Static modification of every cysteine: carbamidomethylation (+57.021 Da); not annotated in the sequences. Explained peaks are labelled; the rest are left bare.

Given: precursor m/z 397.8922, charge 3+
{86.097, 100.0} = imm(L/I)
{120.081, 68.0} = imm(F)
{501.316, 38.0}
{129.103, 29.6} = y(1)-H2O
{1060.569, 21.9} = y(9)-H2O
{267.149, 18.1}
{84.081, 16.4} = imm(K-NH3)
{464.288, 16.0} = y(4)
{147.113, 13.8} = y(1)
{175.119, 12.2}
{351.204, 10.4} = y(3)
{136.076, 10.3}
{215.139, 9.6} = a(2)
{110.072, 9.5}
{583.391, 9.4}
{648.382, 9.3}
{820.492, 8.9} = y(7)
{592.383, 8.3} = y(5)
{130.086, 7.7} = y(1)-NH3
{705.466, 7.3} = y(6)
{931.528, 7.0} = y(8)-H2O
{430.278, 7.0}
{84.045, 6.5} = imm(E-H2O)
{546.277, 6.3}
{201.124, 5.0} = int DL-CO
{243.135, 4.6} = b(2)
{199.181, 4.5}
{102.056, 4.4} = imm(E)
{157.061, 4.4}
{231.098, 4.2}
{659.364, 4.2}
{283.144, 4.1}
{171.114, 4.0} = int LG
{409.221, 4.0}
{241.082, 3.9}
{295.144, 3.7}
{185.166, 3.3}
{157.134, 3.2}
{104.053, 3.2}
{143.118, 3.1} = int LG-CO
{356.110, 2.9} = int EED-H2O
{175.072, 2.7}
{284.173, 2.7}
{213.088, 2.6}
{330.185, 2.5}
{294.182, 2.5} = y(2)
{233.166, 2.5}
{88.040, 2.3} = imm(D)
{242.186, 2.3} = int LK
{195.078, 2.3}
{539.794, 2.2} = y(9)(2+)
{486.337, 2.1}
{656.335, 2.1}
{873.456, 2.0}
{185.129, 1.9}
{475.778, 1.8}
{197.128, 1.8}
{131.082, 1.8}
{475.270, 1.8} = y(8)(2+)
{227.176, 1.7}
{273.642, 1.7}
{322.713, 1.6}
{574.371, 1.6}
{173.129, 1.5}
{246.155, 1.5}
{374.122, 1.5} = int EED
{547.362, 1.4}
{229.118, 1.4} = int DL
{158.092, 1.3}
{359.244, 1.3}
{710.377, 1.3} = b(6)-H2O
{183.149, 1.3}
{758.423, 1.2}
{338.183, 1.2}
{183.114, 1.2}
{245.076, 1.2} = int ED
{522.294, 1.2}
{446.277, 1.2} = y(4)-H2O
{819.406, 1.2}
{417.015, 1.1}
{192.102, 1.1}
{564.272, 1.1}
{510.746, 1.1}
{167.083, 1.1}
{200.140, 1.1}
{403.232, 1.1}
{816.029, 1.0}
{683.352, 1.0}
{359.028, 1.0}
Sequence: IEEDLKLGFK, firm
Precursor error: +0.1 ppm
Share of listed intensity explained: 63%
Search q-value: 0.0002
Order not fixed by the main ion series: none

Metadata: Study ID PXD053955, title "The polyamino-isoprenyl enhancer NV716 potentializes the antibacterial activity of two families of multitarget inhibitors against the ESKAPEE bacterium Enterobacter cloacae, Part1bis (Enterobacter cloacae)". The sample was obtained from Enterobacter cloacae. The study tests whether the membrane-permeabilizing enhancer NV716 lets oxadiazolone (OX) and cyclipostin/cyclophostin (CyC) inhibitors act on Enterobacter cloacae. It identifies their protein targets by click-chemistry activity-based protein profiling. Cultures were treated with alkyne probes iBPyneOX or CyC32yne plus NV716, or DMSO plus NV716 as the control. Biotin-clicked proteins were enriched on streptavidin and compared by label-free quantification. Recorded for this sample: strain: ATCC 23355; material: cell lysate; extract: streptavidin enrichment of click-labelled proteins. The enzyme used for digestion was trypsin. The mass spectrometer was Q Exactive Plus. Charge deconvolution was applied to those fragments whose charge was readable.